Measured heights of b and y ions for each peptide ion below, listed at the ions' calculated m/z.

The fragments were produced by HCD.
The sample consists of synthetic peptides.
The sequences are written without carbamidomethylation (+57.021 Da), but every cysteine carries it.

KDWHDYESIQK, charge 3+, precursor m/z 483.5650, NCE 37
147.113 = 999 (y1+),
244.129 = 108 (b2+),
275.171 = 621 (y2+),
284.137 = 189 (b4++),
341.651 = 324 (b5++),
388.255 = 216 (y3+),
423.182 = 108 (b6++),
430.208 = 135 (b3+),
475.287 = 594 (y4+),
487.704 = 243 (b7++),
510.243 = 405 (y8++),
531.220 = 432 (b8++),
567.267 = 297 (b4+),
603.283 = 108 (y9++),
604.330 = 378 (y5+),
660.796 = 81 (y10++),
682.294 = 459 (b5+),
767.393 = 270 (y6+),
845.358 = 108 (b6+),
882.420 = 351 (y7+),
974.400 = 108 (b7+),
1019.479 = 108 (y8+),
1061.432 = 297 (b8+)

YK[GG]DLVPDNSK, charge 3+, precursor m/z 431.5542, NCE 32
136.074 = 100 (imm. Y),
147.113 = 40 (y1+),
234.145 = 80 (y2+),
280.637 = 290 (y5++),
348.188 = 200 (y3+),
406.208 = 40 (b2+),
463.215 = 250 (y4+),
521.235 = 110 (b3+),
560.267 = 999 (y5+),
634.320 = 270 (b4+),
659.336 = 20 (y6+),
733.388 = 20 (b5+)

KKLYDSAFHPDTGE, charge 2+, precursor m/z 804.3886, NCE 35
148.060 = 307 (y1+),
257.197 = 282 (b2+),
306.130 = 282 (y3+),
370.281 = 256 (b3+),
421.157 = 103 (y4+),
518.209 = 999 (y5+),
533.345 = 103 (b4+),
655.268 = 333 (y6+),
730.862 = 103 (b13++),
740.341 = 154 (y13++),
960.406 = 205 (y9+),
1075.433 = 179 (y10+),
1090.568 = 307 (b9+),
1238.496 = 103 (y11+),
1351.580 = 205 (y12+)

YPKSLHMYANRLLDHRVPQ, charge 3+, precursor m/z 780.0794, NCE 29
147.076 = 440 (y1+),
244.129 = 260 (y2+),
261.123 = 150 (b2+),
389.218 = 140 (b3+),
476.250 = 120 (b4+),
636.358 = 999 (y5+),
726.393 = 579 (b6+),
741.402 = 210 (y12++),
751.385 = 70 (y6+),
806.922 = 210 (y13++),
851.940 = 420 (b14++),
875.452 = 519 (y14++),
931.994 = 230 (y15++),
975.510 = 859 (y16++),
1039.557 = 410 (y17++)

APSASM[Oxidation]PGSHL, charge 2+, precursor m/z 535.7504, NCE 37
132.102 = 10 (y1+),
169.097 = 230 (b2+),
256.129 = 180 (b3+),
269.161 = 270 (y2+),
327.166 = 40 (b4+),
329.155 = 10 (y6++),
356.193 = 80 (y3+),
408.189 = 30 (y8++),
413.214 = 50 (y4+),
414.198 = 20 (b5+),
500.232 = 250 (y10++),
510.267 = 999 (y5+),
561.234 = 20 (b6+),
657.302 = 70 (y6+),
744.334 = 140 (y7+),
815.372 = 130 (y8+),
902.404 = 300 (y9+),
999.456 = 20 (y10+)

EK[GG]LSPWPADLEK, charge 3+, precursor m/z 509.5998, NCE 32
147.113 = 70 (y1+),
276.155 = 40 (y2+),
336.682 = 230 (y6++),
372.188 = 40 (b2+),
389.239 = 80 (y3+),
485.272 = 20 (b3+),
504.266 = 90 (y4+),
572.304 = 100 (b4+),
575.304 = 140 (y5+),
626.322 = 20 (b10++),
669.357 = 90 (b5+),
672.356 = 999 (y6+),
855.436 = 40 (b6+),
858.436 = 20 (y7+)

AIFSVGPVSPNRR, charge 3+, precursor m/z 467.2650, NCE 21
185.128 = 130 (b2+),
332.197 = 20 (b3+),
413.238 = 20 (y7++),
441.749 = 150 (y8++),
491.283 = 110 (y9++),
534.799 = 260 (y10++),
608.333 = 999 (y11++)

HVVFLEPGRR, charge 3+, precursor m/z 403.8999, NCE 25
175.119 = 60 (y1+),
237.135 = 250 (b2+),
243.151 = 509 (y4++),
307.672 = 20 (y5++),
336.203 = 40 (b3+),
364.214 = 30 (y6++),
437.748 = 110 (y7++),
483.271 = 70 (b4+),
485.294 = 120 (y4+),
487.283 = 999 (y8++),
518.290 = 10 (b9++),
536.817 = 539 (y9++),
596.355 = 60 (b5+),
614.337 = 20 (y5+),
725.398 = 70 (b6+),
727.421 = 10 (y6+)

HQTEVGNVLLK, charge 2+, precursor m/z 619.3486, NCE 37
147.113 = 689 (y1+),
260.197 = 619 (y2+),
266.125 = 929 (b2+),
298.145 = 20 (b5++),
326.656 = 40 (b6++),
367.172 = 80 (b3+),
373.281 = 310 (y3+),
383.678 = 90 (b7++),
433.212 = 150 (b8++),
472.349 = 110 (y4+),
496.215 = 230 (b4+),
586.392 = 50 (y5+),
595.283 = 320 (b5+),
643.414 = 260 (y6+),
652.305 = 190 (b6+),
742.482 = 160 (y7+),
766.348 = 999 (b7+),
865.416 = 699 (b8+),
871.525 = 90 (y8+),
972.572 = 370 (y9+),
978.500 = 220 (b9+),
1091.584 = 30 (b10+),
1100.631 = 110 (y10+)